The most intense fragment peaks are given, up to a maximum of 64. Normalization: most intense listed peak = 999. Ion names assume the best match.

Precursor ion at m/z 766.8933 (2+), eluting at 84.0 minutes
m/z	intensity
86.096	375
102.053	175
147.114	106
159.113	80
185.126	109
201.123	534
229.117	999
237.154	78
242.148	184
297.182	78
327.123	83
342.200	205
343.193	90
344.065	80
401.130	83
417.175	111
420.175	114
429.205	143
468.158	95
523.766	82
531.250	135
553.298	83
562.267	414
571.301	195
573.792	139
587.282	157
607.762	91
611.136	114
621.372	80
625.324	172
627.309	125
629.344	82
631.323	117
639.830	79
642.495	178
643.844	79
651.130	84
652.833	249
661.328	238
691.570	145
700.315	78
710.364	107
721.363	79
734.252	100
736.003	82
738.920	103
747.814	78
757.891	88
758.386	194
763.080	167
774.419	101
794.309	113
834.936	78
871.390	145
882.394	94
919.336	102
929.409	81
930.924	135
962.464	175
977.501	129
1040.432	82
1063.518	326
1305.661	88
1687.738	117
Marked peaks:
147.114	y1
562.267	y5
661.328	y6
774.419	y7
962.464	y9
1063.518	y10
652.833	y12++
229.117	b2
342.200	b3
571.301	b5
587.282	y11-H2O++
643.844	y12-H2O++
553.298	b5-H2O
201.123	a2
757.891	prec-H2O++
758.386	prec-NH3++
242.148	int(LQ)
343.193	int(LQT)
86.096	imm L/I
Interpretation: DILQTGMIVGGWDK (confident, 99%)
Elemental formula: C68H109N17O21S
Monoisotopic mass: 1531.7705 Da
Matched intensity: 50%
Cleavages seen: 8 of 13
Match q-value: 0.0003
Observed mass: 1531.772 Da
Residues whose order the peaks leave open: D1-I2, G6-M7, G10-D13

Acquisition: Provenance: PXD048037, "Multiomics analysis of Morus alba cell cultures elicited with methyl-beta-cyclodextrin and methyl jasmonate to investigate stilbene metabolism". Species sampled: Morus alba. Sample conditions: material: suspension culture cells; extract: total protein, phenol extraction, tryptic digest. Protease for the digest: trypsin. Run on 6550 iFunnel Q-TOF LC/MS, fragmented with CID.